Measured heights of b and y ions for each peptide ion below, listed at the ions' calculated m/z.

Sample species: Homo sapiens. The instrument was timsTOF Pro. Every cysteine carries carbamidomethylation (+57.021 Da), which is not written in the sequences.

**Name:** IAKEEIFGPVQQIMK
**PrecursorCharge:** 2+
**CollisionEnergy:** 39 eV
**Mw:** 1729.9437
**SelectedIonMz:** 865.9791
Peak	mz	Rel. Int.	label
1	278.153	0.71	y2
2	391.237	0.53	y3
3	442.266	0.11	b4
4	519.296	0.84	y4
5	571.309	1.00	b5
6	647.354	0.44	y5
7	684.393	0.80	b6
8	746.423	0.10	y6
9	831.461	0.45	b7
10	843.476	0.44	y7
11	888.483	0.09	b8
12	900.497	0.31	y8
13	1047.566	0.35	y9
14	1160.650	0.36	y10
15	1289.692	0.57	y11
16	1340.721	0.21	b12
17	1418.735	0.22	y12
18	1453.805	0.38	b13
$$$$

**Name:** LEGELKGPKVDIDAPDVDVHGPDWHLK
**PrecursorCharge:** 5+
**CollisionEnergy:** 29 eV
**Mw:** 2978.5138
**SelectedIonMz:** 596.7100
Peak	mz	Rel. Int.	label
1	397.256	0.53	y3
2	583.824	0.90	b11++
3	651.833	0.98	y11++
4	697.880	1.00	b13++
5	698.362	0.18	y5
6	781.925	0.59	b15++
7	795.415	0.59	y6
8	852.436	0.98	y7
$$$$

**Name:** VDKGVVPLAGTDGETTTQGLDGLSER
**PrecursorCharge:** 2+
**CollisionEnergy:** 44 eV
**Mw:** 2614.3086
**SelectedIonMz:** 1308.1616
Peak	mz	Rel. Int.	label
1	561.299	1.00	y5
2	598.356	0.51	b6
3	676.326	0.20	y6
4	1152.626	0.22	b12
5	1463.697	0.60	y14
6	1578.724	0.51	y15
$$$$

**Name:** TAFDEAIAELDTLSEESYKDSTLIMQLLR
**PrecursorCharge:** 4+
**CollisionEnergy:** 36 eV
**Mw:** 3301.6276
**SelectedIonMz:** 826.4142
Peak	mz	Rel. Int.	label
1	288.203	0.07	y2
2	330.697	0.06	y5++
3	387.239	0.05	y6++
4	401.287	0.22	y3
5	435.187	0.20	b4
6	443.781	0.24	y7++
7	529.346	0.43	y4
8	564.230	0.11	b5
9	635.267	0.29	b6
10	659.382	0.25	y11++
11	660.386	1.00	y5
12	748.351	0.17	b7
13	773.470	0.59	y6
14	784.429	0.16	y13++
15	819.388	0.17	b8
16	848.951	0.10	y14++
17	886.554	0.03	y7
18	913.472	0.09	y15++
19	948.431	0.30	b9
20	956.988	0.30	y16++
21	987.602	0.06	y8
22	1013.530	0.03	y17++
23	1061.515	0.09	b10
24	1064.054	0.28	y18++
25	1074.634	0.14	y9
26	1115.008	0.14	b20++
27	1121.567	0.24	y19++
28	1158.524	0.19	b21++
29	1176.542	0.07	b11
30	1178.109	0.20	y20++
31	1189.661	0.07	y10
32	1209.048	0.11	b22++
33	1242.630	0.23	y21++
34	1277.590	0.19	b12
35	1278.149	0.14	y22++
36	1317.756	0.03	y11
37	1322.132	0.18	b24++
38	1334.691	0.03	y23++
39	1370.210	0.18	y24++
40	1390.674	0.08	b13
41	1451.681	0.05	b26++
42	1480.819	0.06	y12
$$$$

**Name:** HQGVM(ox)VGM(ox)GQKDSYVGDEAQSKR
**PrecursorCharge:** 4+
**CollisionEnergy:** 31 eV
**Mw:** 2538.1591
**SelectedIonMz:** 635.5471
Peak	mz	Rel. Int.	label
1	266.125	0.48	b2
2	295.174	0.38	y5++
3	323.146	0.46	b3
4	359.696	0.43	y6++
5	363.174	0.79	b7++
6	390.246	0.53	y3
7	422.215	0.40	b4
8	436.691	0.83	b8++
9	445.720	0.55	y8++
10	495.254	0.38	y9++
11	518.305	0.63	y4
12	569.250	0.49	b5
13	589.342	1.00	y5
14	620.302	0.55	y11++
15	650.792	0.44	b12++
16	668.318	0.25	b6
17	677.815	0.54	y12++
18	694.308	0.40	b13++
19	718.384	0.83	y6
20	725.340	0.10	b7
21	741.863	0.80	y13++
22	775.840	0.58	b14++
23	833.411	0.17	y7
24	834.403	0.56	y15++
25	890.433	0.54	y8
26	911.398	0.77	b17++
27	936.431	1.00	y17++
28	975.920	0.41	b18++
29	985.965	0.78	y18++
30	989.501	0.11	y9
31	1057.455	0.54	b10
32	1059.483	0.73	y19++
33	1075.468	0.09	b20++
34	1152.564	0.09	y10
35	1239.596	0.49	y11
36	1354.623	0.10	y12
$$$$

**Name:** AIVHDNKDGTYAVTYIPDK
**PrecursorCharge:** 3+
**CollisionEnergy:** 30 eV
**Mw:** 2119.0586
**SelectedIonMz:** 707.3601
Peak	mz	Rel. Int.	label
1	359.193	1.00	y3
2	368.697	0.11	y6++
3	389.714	0.22	b7++
4	421.256	0.27	b4
5	447.227	0.39	b8++
6	472.277	0.34	y4
7	475.738	0.24	b9++
8	526.262	0.39	b10++
9	535.282	0.30	y9++
10	536.283	0.06	b5
11	635.340	0.24	y5
12	643.312	0.57	b12++
13	650.326	0.05	b6
14	692.846	0.37	b13++
15	736.388	0.53	y6
16	743.370	0.21	b14++
17	778.421	0.17	b7
18	792.899	0.19	y14++
19	835.456	0.29	y7
20	850.412	0.23	y15++
21	881.444	0.33	b16++
22	893.448	0.21	b8
23	906.493	0.28	y8
24	918.942	0.35	y16++
25	968.476	0.41	y17++
26	987.484	0.13	b18++
27	1051.517	0.06	b10
28	1069.556	0.26	y9
29	1285.617	0.24	b12
30	1342.652	0.10	y12
$$$$

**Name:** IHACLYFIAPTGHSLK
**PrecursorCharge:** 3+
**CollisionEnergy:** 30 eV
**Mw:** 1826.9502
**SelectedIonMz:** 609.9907
Peak	mz	Rel. Int.	label
1	251.150	0.39	b2
2	347.229	0.33	y3
3	370.208	0.47	y7++
4	379.686	0.49	b6++
5	405.727	0.32	y8++
6	453.221	0.56	b7++
7	482.218	0.41	b4
8	541.309	0.17	y5
9	595.302	0.74	b5
10	642.357	0.41	y6
11	739.410	0.51	y7
12	758.365	1.00	b6
13	810.447	0.52	y8
14	905.434	0.46	b7
15	923.531	0.27	y9
16	1018.518	0.08	b8
17	1070.599	0.14	y10
18	1089.555	0.38	b9
19	1233.663	0.06	y11
$$$$

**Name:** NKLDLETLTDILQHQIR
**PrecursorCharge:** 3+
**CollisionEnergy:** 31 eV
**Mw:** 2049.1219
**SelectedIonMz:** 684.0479
Peak	mz	Rel. Int.	label
1	243.145	0.74	b2
2	356.229	0.80	b3
3	416.262	0.86	y3
4	454.277	0.52	y7++
5	471.256	0.27	b4
6	553.320	0.55	y4
7	562.315	0.56	y9++
8	584.340	0.37	b5
9	618.857	0.12	y10++
10	628.840	0.98	b11++
11	669.380	1.00	y11++
12	681.379	0.20	y5
13	685.382	0.41	b12++
14	733.902	0.19	y12++
15	790.444	0.54	y13++
16	794.463	0.32	y6
17	814.430	0.43	b7
18	847.957	0.56	y14++
19	904.499	0.66	y15++
20	1022.574	0.42	y8
21	1028.562	0.09	b9
22	1123.622	0.43	y9
23	1143.589	0.19	b10
24	1236.706	0.21	y10
25	1256.673	0.19	b11
26	1337.754	0.37	y11
27	1369.757	0.09	b12
$$$$

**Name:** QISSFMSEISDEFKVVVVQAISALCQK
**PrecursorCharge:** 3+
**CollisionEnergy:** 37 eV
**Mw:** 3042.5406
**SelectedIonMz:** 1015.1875
Peak	mz	Rel. Int.	label
1	435.202	0.68	y3
2	619.323	0.66	y5
3	694.323	0.64	b6
4	706.355	0.46	y6
5	819.439	0.75	y7
6	845.490	0.96	y15++
7	890.476	0.18	y8
8	1011.040	0.38	y18++
9	1023.482	0.41	b9
10	1113.062	0.39	b20++
11	1117.603	0.96	y10
12	1216.672	0.52	y11
13	1305.180	0.71	b24++
14	1401.706	1.00	y25++
15	1414.809	0.16	y13
$$$$

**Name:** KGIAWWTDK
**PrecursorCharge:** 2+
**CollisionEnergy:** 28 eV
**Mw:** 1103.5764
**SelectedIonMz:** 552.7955
Peak	mz	Rel. Int.	label
1	363.187	1.00	y3
2	370.245	0.56	b4
3	549.267	0.79	y4
4	556.324	0.54	b5
5	742.404	0.66	b6
6	843.451	0.59	b7
7	976.489	0.30	y8
$$$$

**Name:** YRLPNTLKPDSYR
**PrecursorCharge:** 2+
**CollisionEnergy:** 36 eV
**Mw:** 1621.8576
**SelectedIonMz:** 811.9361
Peak	mz	Rel. Int.	label
1	338.182	0.67	y2
2	425.214	1.00	y3
3	637.294	0.82	y5
4	986.578	0.91	b8
5	1198.658	0.73	b10
6	1285.690	0.53	b11
7	1448.753	0.84	b12
$$$$

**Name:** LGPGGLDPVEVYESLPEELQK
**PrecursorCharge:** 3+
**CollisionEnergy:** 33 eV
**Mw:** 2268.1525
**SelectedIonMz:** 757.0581
Peak	mz	Rel. Int.	label
1	372.200	0.99	y6++
2	610.320	0.24	b7
3	618.311	0.46	y10++
4	743.393	1.00	y6
5	806.441	0.28	b9
6	856.477	0.46	y7
7	935.483	0.29	b10
8	943.509	0.25	y8
9	1001.504	0.38	y18++
10	1034.552	0.44	b11
11	1072.552	0.18	y9
12	1197.615	0.20	b12
13	1235.615	0.09	y10
14	1463.726	0.21	y12
$$$$

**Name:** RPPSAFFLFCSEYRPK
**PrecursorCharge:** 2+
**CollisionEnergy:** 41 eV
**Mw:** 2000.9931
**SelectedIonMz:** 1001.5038
Peak	mz	Rel. Int.	label
1	509.283	0.92	b5
2	563.330	0.86	y4
3	656.352	0.84	b6
4	916.504	0.59	b8
5	1439.678	1.00	b12
$$$$

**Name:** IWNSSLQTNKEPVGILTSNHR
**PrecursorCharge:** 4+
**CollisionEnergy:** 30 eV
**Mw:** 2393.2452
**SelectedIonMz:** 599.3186
Peak	mz	Rel. Int.	label
1	513.253	0.65	y4
2	547.309	0.57	y10++
3	614.300	1.00	y5
4	675.878	0.09	y12++
5	727.385	0.11	y6
6	749.388	0.64	b13++
7	897.490	0.37	y8
8	1048.048	0.13	y19++
9	1093.611	0.59	y10
10	1222.654	0.22	y11
$$$$